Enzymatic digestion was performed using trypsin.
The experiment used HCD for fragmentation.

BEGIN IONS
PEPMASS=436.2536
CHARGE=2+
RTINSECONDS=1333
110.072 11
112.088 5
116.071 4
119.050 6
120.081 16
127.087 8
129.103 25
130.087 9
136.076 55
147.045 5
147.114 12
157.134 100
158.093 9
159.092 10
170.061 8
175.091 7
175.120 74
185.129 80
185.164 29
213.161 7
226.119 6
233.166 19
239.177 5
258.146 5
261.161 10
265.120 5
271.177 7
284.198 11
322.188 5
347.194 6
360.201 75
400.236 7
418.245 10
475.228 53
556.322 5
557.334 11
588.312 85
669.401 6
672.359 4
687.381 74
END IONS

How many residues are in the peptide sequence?
Number of residues: 8.

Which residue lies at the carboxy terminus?
Arginine, i.e. R.

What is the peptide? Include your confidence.
1. ALVIDGQR (prob. 98%)

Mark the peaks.
112.088 (imm R-NH3), 157.134 (a2), 158.093 (y1-NH3), 175.120 (y1), 185.129 (b2), 185.164 (LV-CO internal), 213.161 (LV internal), 284.198 (b3), 360.201 (y3), 475.228 (y4), 588.312 (y5), 687.381 (y6)